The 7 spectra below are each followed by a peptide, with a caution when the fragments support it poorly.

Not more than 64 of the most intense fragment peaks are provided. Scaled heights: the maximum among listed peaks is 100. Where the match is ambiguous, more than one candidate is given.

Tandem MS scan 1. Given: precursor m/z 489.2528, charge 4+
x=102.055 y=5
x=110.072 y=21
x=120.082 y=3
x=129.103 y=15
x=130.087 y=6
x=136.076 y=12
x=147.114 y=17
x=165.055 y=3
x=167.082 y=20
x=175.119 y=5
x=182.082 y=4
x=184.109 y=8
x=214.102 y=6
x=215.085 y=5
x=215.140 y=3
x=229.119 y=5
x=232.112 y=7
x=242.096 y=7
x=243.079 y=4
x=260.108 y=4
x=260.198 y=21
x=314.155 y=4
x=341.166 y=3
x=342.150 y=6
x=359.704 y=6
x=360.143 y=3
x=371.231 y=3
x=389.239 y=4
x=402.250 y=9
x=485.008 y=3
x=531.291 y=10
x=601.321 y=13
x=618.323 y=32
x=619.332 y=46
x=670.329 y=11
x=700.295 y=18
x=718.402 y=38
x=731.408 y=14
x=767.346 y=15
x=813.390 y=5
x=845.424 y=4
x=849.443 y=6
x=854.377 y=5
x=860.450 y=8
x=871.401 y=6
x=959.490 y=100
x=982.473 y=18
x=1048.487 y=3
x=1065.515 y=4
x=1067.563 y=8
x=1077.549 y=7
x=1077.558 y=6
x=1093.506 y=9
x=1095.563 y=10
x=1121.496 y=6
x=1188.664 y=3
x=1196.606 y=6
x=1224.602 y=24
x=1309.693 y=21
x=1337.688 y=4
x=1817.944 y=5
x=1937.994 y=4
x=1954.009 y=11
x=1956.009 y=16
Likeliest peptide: LQEC(+57.02)IELFTTVETLEK via the M+1 peak (85%); else LQEC(+57.02)IELFTTVETELK via the M+1 peak (5%)
Annotation for the first candidate:
x=102.055 y=5 "immonium E"
x=110.072 y=21 "unassigned"
x=120.082 y=3 "immonium F"
x=129.103 y=15 "y1-18"
x=130.087 y=6 "y1-17"
x=136.076 y=12 "unassigned"
x=147.114 y=17 "y1"
x=165.055 y=3 "unassigned"
x=167.082 y=20 "unassigned"
x=175.119 y=5 "unassigned"
x=182.082 y=4 "unassigned"
x=184.109 y=8 "unassigned"
x=214.102 y=6 "unassigned"
x=215.085 y=5 "unassigned"
x=215.140 y=3 "unassigned"
x=229.119 y=5 "unassigned"
x=232.112 y=7 "unassigned"
x=242.096 y=7 "unassigned"
x=243.079 y=4 "unassigned"
x=260.108 y=4 "unassigned"
x=260.198 y=21 "unassigned"
x=314.155 y=4 "unassigned"
x=341.166 y=3 "unassigned"
x=342.150 y=6 "unassigned"
x=359.704 y=6 "y6(2+)"
x=360.143 y=3 "unassigned"
x=371.231 y=3 "y3-18"
x=389.239 y=4 "y3"
x=402.250 y=9 "unassigned"
x=485.008 y=3 "unassigned"
x=531.291 y=10 "unassigned"
x=601.321 y=13 "y5-18"
x=618.323 y=32 "unassigned"
x=619.332 y=46 "y5"
x=670.329 y=11 "unassigned"
x=700.295 y=18 "unassigned"
x=718.402 y=38 "y6"
x=731.408 y=14 "unassigned"
x=767.346 y=15 "unassigned"
x=813.390 y=5 "unassigned"
x=845.424 y=4 "unassigned"
x=849.443 y=6 "unassigned"
x=854.377 y=5 "unassigned"
x=860.450 y=8 "unassigned"
x=871.401 y=6 "unassigned"
x=959.490 y=100 "unassigned"
x=982.473 y=18 "unassigned"
x=1048.487 y=3 "unassigned"
x=1065.515 y=4 "unassigned"
x=1067.563 y=8 "y9"
x=1077.549 y=7 "unassigned"
x=1077.558 y=6 "unassigned"
x=1093.506 y=9 "unassigned"
x=1095.563 y=10 "unassigned"
x=1121.496 y=6 "unassigned"
x=1188.664 y=3 "unassigned"
x=1196.606 y=6 "unassigned"
x=1224.602 y=24 "unassigned"
x=1309.693 y=21 "y11"
x=1337.688 y=4 "unassigned"
x=1817.944 y=5 "unassigned"
x=1937.994 y=4 "unassigned"
x=1954.009 y=11 "unassigned"
x=1956.009 y=16 "unassigned"

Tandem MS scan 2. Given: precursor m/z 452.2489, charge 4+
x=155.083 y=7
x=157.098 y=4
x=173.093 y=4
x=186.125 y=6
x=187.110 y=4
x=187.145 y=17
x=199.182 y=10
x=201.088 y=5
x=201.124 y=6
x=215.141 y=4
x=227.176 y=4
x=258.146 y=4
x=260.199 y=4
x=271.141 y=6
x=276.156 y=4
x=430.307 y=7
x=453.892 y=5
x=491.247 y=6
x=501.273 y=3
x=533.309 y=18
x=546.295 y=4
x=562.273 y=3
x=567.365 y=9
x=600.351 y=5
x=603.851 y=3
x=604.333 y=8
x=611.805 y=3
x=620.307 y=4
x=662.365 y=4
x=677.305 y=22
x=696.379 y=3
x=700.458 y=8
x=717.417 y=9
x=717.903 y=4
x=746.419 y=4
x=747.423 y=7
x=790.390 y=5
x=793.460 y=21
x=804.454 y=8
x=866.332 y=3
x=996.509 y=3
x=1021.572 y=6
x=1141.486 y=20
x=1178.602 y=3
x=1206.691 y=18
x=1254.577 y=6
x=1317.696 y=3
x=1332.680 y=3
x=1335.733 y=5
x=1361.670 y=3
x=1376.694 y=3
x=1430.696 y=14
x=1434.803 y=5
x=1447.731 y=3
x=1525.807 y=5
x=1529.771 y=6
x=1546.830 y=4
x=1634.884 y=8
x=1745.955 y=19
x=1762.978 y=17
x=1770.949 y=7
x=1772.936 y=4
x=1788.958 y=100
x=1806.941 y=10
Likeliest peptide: K(+43.01)AEVEGKDLPEHAVLK (65%); else (+43.01)-KAEVEGKDLPEHAVLK (25%)
Annotation for the first candidate:
x=155.083 y=7 "unassigned"
x=157.098 y=4 "unassigned"
x=173.093 y=4 "unassigned"
x=186.125 y=6 "unassigned"
x=187.110 y=4 "unassigned"
x=187.145 y=17 "unassigned"
x=199.182 y=10 "unassigned"
x=201.088 y=5 "unassigned"
x=201.124 y=6 "unassigned"
x=215.141 y=4 "unassigned"
x=227.176 y=4 "unassigned"
x=258.146 y=4 "unassigned"
x=260.199 y=4 "y2"
x=271.141 y=6 "unassigned"
x=276.156 y=4 "unassigned"
x=430.307 y=7 "y4"
x=453.892 y=5 "unassigned"
x=491.247 y=6 "unassigned"
x=501.273 y=3 "unassigned"
x=533.309 y=18 "unassigned"
x=546.295 y=4 "unassigned"
x=562.273 y=3 "unassigned"
x=567.365 y=9 "y5"
x=600.351 y=5 "unassigned"
x=603.851 y=3 "y11(2+)"
x=604.333 y=8 "unassigned"
x=611.805 y=3 "b11-17(2+)"
x=620.307 y=4 "unassigned"
x=662.365 y=4 "unassigned"
x=677.305 y=22 "unassigned"
x=696.379 y=3 "unassigned"
x=700.458 y=8 "unassigned"
x=717.417 y=9 "unassigned"
x=717.903 y=4 "y13(2+)"
x=746.419 y=4 "unassigned"
x=747.423 y=7 "unassigned"
x=790.390 y=5 "unassigned"
x=793.460 y=21 "y7"
x=804.454 y=8 "unassigned"
x=866.332 y=3 "unassigned"
x=996.509 y=3 "b9-17"
x=1021.572 y=6 "y9"
x=1141.486 y=20 "unassigned"
x=1178.602 y=3 "unassigned"
x=1206.691 y=18 "y11"
x=1254.577 y=6 "unassigned"
x=1317.696 y=3 "unassigned"
x=1332.680 y=3 "unassigned"
x=1335.733 y=5 "y12"
x=1361.670 y=3 "unassigned"
x=1376.694 y=3 "b12"
x=1430.696 y=14 "b13-17"
x=1434.803 y=5 "y13"
x=1447.731 y=3 "b13"
x=1525.807 y=5 "unassigned"
x=1529.771 y=6 "b14-17"
x=1546.830 y=4 "y14-17"
x=1634.884 y=8 "y15"
x=1745.955 y=19 "unassigned"
x=1762.978 y=17 "unassigned"
x=1770.949 y=7 "unassigned"
x=1772.936 y=4 "unassigned"
x=1788.958 y=100 "unassigned"
x=1806.941 y=10 "unassigned"

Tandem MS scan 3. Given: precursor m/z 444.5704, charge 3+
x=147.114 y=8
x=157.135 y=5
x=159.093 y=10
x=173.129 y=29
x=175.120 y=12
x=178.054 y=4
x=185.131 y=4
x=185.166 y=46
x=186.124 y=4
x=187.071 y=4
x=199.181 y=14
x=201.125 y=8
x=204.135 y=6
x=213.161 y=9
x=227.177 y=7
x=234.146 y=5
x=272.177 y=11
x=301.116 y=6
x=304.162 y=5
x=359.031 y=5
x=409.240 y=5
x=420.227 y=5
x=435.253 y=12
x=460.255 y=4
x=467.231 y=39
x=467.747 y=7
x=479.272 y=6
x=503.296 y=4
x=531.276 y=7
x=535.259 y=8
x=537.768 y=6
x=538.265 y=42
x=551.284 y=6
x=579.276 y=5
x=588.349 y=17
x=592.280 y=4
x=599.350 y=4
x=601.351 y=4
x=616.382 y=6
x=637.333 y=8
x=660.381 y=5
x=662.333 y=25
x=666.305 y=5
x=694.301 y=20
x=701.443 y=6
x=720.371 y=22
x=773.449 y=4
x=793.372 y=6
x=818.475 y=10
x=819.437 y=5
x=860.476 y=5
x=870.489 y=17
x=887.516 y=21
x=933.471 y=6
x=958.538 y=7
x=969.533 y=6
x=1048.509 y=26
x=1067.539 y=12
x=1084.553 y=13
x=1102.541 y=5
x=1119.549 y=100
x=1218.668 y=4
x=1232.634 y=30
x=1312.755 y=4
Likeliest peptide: VIADNVK(+57.02)DWSK (60%); else VIADNVKD(+57.02)WSK (15%); else none of these (25%)
Annotation for the first candidate:
x=147.114 y=8 "y1"
x=157.135 y=5 "unassigned"
x=159.093 y=10 "immonium W"
x=173.129 y=29 "unassigned"
x=175.120 y=12 "unassigned"
x=178.054 y=4 "unassigned"
x=185.131 y=4 "unassigned"
x=185.166 y=46 "a2"
x=186.124 y=4 "unassigned"
x=187.071 y=4 "unassigned"
x=199.181 y=14 "unassigned"
x=201.125 y=8 "unassigned"
x=204.135 y=6 "unassigned"
x=213.161 y=9 "b2"
x=227.177 y=7 "unassigned"
x=234.146 y=5 "y2"
x=272.177 y=11 "unassigned"
x=301.116 y=6 "int. ADN"
x=304.162 y=5 "unassigned"
x=359.031 y=5 "unassigned"
x=409.240 y=5 "unassigned"
x=420.227 y=5 "y3"
x=435.253 y=12 "unassigned"
x=460.255 y=4 "unassigned"
x=467.231 y=39 "unassigned"
x=467.747 y=7 "unassigned"
x=479.272 y=6 "unassigned"
x=503.296 y=4 "unassigned"
x=531.276 y=7 "unassigned"
x=535.259 y=8 "y4"
x=537.768 y=6 "unassigned"
x=538.265 y=42 "unassigned"
x=551.284 y=6 "unassigned"
x=579.276 y=5 "unassigned"
x=588.349 y=17 "unassigned"
x=592.280 y=4 "unassigned"
x=599.350 y=4 "unassigned"
x=601.351 y=4 "unassigned"
x=616.382 y=6 "unassigned"
x=637.333 y=8 "unassigned"
x=660.381 y=5 "unassigned"
x=662.333 y=25 "unassigned"
x=666.305 y=5 "unassigned"
x=694.301 y=20 "unassigned"
x=701.443 y=6 "unassigned"
x=720.371 y=22 "y5"
x=773.449 y=4 "unassigned"
x=793.372 y=6 "unassigned"
x=818.475 y=10 "unassigned"
x=819.437 y=5 "y6"
x=860.476 y=5 "unassigned"
x=870.489 y=17 "unassigned"
x=887.516 y=21 "unassigned"
x=933.471 y=6 "unassigned"
x=958.538 y=7 "unassigned"
x=969.533 y=6 "unassigned"
x=1048.509 y=26 "y8"
x=1067.539 y=12 "unassigned"
x=1084.553 y=13 "unassigned"
x=1102.541 y=5 "unassigned"
x=1119.549 y=100 "y9"
x=1218.668 y=4 "unassigned"
x=1232.634 y=30 "y10"
x=1312.755 y=4 "unassigned"

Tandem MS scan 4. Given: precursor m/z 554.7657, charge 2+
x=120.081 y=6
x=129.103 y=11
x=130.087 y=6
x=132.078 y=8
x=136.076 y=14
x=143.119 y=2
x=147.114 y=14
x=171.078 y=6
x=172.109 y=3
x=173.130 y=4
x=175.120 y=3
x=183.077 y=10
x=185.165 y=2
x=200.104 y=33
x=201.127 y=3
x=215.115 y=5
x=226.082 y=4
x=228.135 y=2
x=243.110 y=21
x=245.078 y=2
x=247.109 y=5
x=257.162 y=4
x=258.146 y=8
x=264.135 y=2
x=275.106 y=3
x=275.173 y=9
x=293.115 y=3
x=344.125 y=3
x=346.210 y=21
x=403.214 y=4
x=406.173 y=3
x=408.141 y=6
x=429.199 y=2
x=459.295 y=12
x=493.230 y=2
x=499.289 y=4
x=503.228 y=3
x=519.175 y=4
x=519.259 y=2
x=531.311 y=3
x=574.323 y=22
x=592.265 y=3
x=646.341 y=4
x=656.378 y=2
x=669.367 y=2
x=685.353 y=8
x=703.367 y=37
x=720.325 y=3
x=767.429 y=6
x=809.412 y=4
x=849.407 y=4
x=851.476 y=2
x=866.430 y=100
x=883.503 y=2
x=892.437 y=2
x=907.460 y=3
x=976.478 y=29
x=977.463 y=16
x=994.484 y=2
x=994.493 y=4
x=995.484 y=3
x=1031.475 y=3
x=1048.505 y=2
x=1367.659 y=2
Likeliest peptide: (+43.01)-AQYEDIAQK (80%); else none of these (20%)
Annotation:
x=120.081 y=6 "unassigned"
x=129.103 y=11 "y1-18"
x=130.087 y=6 "y1-17"
x=132.078 y=8 "unassigned"
x=136.076 y=14 "immonium Y"
x=143.119 y=2 "unassigned"
x=147.114 y=14 "y1"
x=171.078 y=6 "unassigned"
x=172.109 y=3 "int. AQ-28"
x=173.130 y=4 "unassigned"
x=175.120 y=3 "unassigned"
x=183.077 y=10 "unassigned"
x=185.165 y=2 "unassigned"
x=200.104 y=33 "int. AQ"
x=201.127 y=3 "unassigned"
x=215.115 y=5 "a2"
x=226.082 y=4 "b2-17"
x=228.135 y=2 "unassigned"
x=243.110 y=21 "b2"
x=245.078 y=2 "int. ED"
x=247.109 y=5 "unassigned"
x=257.162 y=4 "y2-18"
x=258.146 y=8 "y2-17"
x=264.135 y=2 "unassigned"
x=275.106 y=3 "int. YE-18"
x=275.173 y=9 "y2"
x=293.115 y=3 "int. YE"
x=344.125 y=3 "unassigned"
x=346.210 y=21 "y3"
x=403.214 y=4 "unassigned"
x=406.173 y=3 "b3"
x=408.141 y=6 "int. YED"
x=429.199 y=2 "int. EDIA"
x=459.295 y=12 "y4"
x=493.230 y=2 "unassigned"
x=499.289 y=4 "unassigned"
x=503.228 y=3 "unassigned"
x=519.175 y=4 "unassigned"
x=519.259 y=2 "unassigned"
x=531.311 y=3 "unassigned"
x=574.323 y=22 "y5"
x=592.265 y=3 "unassigned"
x=646.341 y=4 "unassigned"
x=656.378 y=2 "unassigned"
x=669.367 y=2 "unassigned"
x=685.353 y=8 "y6-18"
x=703.367 y=37 "y6"
x=720.325 y=3 "unassigned"
x=767.429 y=6 "unassigned"
x=809.412 y=4 "unassigned"
x=849.407 y=4 "y7-17"
x=851.476 y=2 "unassigned"
x=866.430 y=100 "y7"
x=883.503 y=2 "unassigned"
x=892.437 y=2 "unassigned"
x=907.460 y=3 "unassigned"
x=976.478 y=29 "y8-18"
x=977.463 y=16 "y8-17"
x=994.484 y=2 "y8"
x=994.493 y=4 "unassigned"
x=995.484 y=3 "unassigned"
x=1031.475 y=3 "unassigned"
x=1048.505 y=2 "unassigned"
x=1367.659 y=2 "unassigned"

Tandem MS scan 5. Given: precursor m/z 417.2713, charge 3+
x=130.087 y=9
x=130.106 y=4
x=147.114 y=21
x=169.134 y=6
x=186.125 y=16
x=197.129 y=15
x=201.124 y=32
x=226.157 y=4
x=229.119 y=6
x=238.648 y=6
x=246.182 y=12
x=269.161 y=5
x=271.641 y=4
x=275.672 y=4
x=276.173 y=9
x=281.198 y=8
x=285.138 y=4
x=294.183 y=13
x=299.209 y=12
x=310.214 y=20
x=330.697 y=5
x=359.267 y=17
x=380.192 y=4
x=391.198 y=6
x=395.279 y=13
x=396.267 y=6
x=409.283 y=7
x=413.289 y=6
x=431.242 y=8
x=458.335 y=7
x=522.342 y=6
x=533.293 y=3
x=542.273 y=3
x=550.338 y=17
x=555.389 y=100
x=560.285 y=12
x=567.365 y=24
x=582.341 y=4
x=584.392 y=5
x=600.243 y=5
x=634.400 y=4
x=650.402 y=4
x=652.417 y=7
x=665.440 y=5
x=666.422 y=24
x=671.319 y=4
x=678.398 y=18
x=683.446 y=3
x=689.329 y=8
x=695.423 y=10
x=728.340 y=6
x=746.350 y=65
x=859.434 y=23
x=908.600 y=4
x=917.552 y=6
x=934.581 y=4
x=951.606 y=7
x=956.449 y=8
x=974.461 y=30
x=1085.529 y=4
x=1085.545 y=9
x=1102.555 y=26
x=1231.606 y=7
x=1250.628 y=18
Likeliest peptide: GKLPK(+43.01)QPVIVK (90%)
Annotation:
x=130.087 y=9 "y1-17"
x=130.106 y=4 "unassigned"
x=147.114 y=21 "y1"
x=169.134 y=6 "int. PV-28"
x=186.125 y=16 "b2"
x=197.129 y=15 "int. PV"
x=201.124 y=32 "unassigned"
x=226.157 y=4 "unassigned"
x=229.119 y=6 "unassigned"
x=238.648 y=6 "unassigned"
x=246.182 y=12 "y2"
x=269.161 y=5 "int. PK(+43.01)"
x=271.641 y=4 "unassigned"
x=275.672 y=4 "b5-17(2+)"
x=276.173 y=9 "unassigned"
x=281.198 y=8 "b3-18"
x=285.138 y=4 "unassigned"
x=294.183 y=13 "unassigned"
x=299.209 y=12 "b3"
x=310.214 y=20 "int. PVI"
x=330.697 y=5 "unassigned"
x=359.267 y=17 "y3"
x=380.192 y=4 "unassigned"
x=391.198 y=6 "unassigned"
x=395.279 y=13 "unassigned"
x=396.267 y=6 "unassigned"
x=409.283 y=7 "int. PVIV"
x=413.289 y=6 "unassigned"
x=431.242 y=8 "unassigned"
x=458.335 y=7 "y4"
x=522.342 y=6 "unassigned"
x=533.293 y=3 "unassigned"
x=542.273 y=3 "unassigned"
x=550.338 y=17 "b5-17"
x=555.389 y=100 "y5"
x=560.285 y=12 "unassigned"
x=567.365 y=24 "b5"
x=582.341 y=4 "unassigned"
x=584.392 y=5 "unassigned"
x=600.243 y=5 "unassigned"
x=634.400 y=4 "unassigned"
x=650.402 y=4 "unassigned"
x=652.417 y=7 "unassigned"
x=665.440 y=5 "unassigned"
x=666.422 y=24 "y6-17"
x=671.319 y=4 "unassigned"
x=678.398 y=18 "b6-17"
x=683.446 y=3 "y6"
x=689.329 y=8 "unassigned"
x=695.423 y=10 "b6"
x=728.340 y=6 "unassigned"
x=746.350 y=65 "unassigned"
x=859.434 y=23 "unassigned"
x=908.600 y=4 "unassigned"
x=917.552 y=6 "unassigned"
x=934.581 y=4 "y8-17"
x=951.606 y=7 "y8"
x=956.449 y=8 "unassigned"
x=974.461 y=30 "unassigned"
x=1085.529 y=4 "unassigned"
x=1085.545 y=9 "unassigned"
x=1102.555 y=26 "unassigned"
x=1231.606 y=7 "unassigned"
x=1250.628 y=18 "unassigned"

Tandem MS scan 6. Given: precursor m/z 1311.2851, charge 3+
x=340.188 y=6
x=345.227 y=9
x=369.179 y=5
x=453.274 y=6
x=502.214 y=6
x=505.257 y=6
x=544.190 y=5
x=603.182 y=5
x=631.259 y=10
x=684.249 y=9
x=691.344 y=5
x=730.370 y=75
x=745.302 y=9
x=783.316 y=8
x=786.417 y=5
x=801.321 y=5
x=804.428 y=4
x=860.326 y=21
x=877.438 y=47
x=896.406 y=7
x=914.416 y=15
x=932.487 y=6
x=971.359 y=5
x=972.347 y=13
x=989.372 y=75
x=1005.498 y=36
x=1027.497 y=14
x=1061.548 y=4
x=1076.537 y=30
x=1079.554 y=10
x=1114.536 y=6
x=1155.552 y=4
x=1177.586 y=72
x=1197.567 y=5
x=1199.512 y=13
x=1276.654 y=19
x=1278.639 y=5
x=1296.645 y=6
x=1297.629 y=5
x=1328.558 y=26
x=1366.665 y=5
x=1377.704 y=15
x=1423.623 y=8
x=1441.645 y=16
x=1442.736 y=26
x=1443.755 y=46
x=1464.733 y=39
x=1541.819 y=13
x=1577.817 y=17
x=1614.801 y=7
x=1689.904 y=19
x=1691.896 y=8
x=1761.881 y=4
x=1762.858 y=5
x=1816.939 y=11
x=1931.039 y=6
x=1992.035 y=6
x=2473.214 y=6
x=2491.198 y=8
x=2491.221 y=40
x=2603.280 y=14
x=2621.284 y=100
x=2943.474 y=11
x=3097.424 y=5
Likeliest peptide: (+57.02)-VTEDENDEPIEIPSEDDGTVLLSTVTAQFPGAC(+57.02)GLR (40%); else VTE(+57.02)DENDEPIEIPSEDDGTVLLSTVTAQFPGAC(+57.02)GLR (20%); else none of these (40%)
Annotation for the first candidate:
x=340.188 y=6 "int. EPI"
x=345.227 y=9 "y3"
x=369.179 y=5 "b3-18"
x=453.274 y=6 "int. PIEI"
x=502.214 y=6 "b4"
x=505.257 y=6 "y4"
x=544.190 y=5 "int. PSEDD"
x=603.182 y=5 "unassigned"
x=631.259 y=10 "b5"
x=684.249 y=9 "unassigned"
x=691.344 y=5 "unassigned"
x=730.370 y=75 "y7"
x=745.302 y=9 "b6"
x=783.316 y=8 "unassigned"
x=786.417 y=5 "unassigned"
x=801.321 y=5 "unassigned"
x=804.428 y=4 "unassigned"
x=860.326 y=21 "b7"
x=877.438 y=47 "y8"
x=896.406 y=7 "unassigned"
x=914.416 y=15 "unassigned"
x=932.487 y=6 "unassigned"
x=971.359 y=5 "b8-18"
x=972.347 y=13 "b8-17"
x=989.372 y=75 "b8"
x=1005.498 y=36 "y9"
x=1027.497 y=14 "unassigned"
x=1061.548 y=4 "unassigned"
x=1076.537 y=30 "y10"
x=1079.554 y=10 "unassigned"
x=1114.536 y=6 "unassigned"
x=1155.552 y=4 "unassigned"
x=1177.586 y=72 "y11"
x=1197.567 y=5 "unassigned"
x=1199.512 y=13 "b10"
x=1276.654 y=19 "y12"
x=1278.639 y=5 "unassigned"
x=1296.645 y=6 "unassigned"
x=1297.629 y=5 "unassigned"
x=1328.558 y=26 "b11"
x=1366.665 y=5 "unassigned"
x=1377.704 y=15 "y13"
x=1423.623 y=8 "b12-18"
x=1441.645 y=16 "b12"
x=1442.736 y=26 "unassigned"
x=1443.755 y=46 "unassigned"
x=1464.733 y=39 "y14"
x=1541.819 y=13 "unassigned"
x=1577.817 y=17 "y15"
x=1614.801 y=7 "unassigned"
x=1689.904 y=19 "unassigned"
x=1691.896 y=8 "unassigned"
x=1761.881 y=4 "unassigned"
x=1762.858 y=5 "unassigned"
x=1816.939 y=11 "unassigned"
x=1931.039 y=6 "unassigned"
x=1992.035 y=6 "unassigned"
x=2473.214 y=6 "y24-18"
x=2491.198 y=8 "unassigned"
x=2491.221 y=40 "y24"
x=2603.280 y=14 "unassigned"
x=2621.284 y=100 "unassigned"
x=2943.474 y=11 "y28"
x=3097.424 y=5 "unassigned"

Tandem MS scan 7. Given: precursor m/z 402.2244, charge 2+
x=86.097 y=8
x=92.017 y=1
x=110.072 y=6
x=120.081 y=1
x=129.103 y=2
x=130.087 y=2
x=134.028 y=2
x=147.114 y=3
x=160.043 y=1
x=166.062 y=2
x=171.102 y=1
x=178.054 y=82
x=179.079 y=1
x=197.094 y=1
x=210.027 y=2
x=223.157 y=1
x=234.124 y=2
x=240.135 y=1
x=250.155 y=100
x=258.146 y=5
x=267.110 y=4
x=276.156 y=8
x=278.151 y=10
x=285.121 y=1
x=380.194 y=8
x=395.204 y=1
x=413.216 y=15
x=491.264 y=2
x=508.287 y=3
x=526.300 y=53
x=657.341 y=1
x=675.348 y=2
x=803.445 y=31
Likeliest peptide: (+43.01)-IANAIMK (80%); else none of these (20%)
Annotation:
x=86.097 y=8 "immonium L/I"
x=92.017 y=1 "unassigned"
x=110.072 y=6 "unassigned"
x=120.081 y=1 "unassigned"
x=129.103 y=2 "a1"
x=130.087 y=2 "y1-17"
x=134.028 y=2 "unassigned"
x=147.114 y=3 "y1"
x=160.043 y=1 "unassigned"
x=166.062 y=2 "unassigned"
x=171.102 y=1 "unassigned"
x=178.054 y=82 "unassigned"
x=179.079 y=1 "unassigned"
x=197.094 y=1 "unassigned"
x=210.027 y=2 "unassigned"
x=223.157 y=1 "unassigned"
x=234.124 y=2 "unassigned"
x=240.135 y=1 "unassigned"
x=250.155 y=100 "unassigned"
x=258.146 y=5 "unassigned"
x=267.110 y=4 "unassigned"
x=276.156 y=8 "unassigned"
x=278.151 y=10 "y2"
x=285.121 y=1 "unassigned"
x=380.194 y=8 "unassigned"
x=395.204 y=1 "b4-18"
x=413.216 y=15 "b4"
x=491.264 y=2 "unassigned"
x=508.287 y=3 "b5-18"
x=526.300 y=53 "b5"
x=657.341 y=1 "b6"
x=675.348 y=2 "unassigned"
x=803.445 y=31 "parent"

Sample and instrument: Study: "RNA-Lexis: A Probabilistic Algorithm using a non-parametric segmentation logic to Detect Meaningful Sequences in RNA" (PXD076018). Biological source: Homo sapiens. Digestion enzyme: trypsin. Recorded on Orbitrap Exploris 480. Processing: isotope clusters collapsed and converted to charge 1; other peaks left as measured.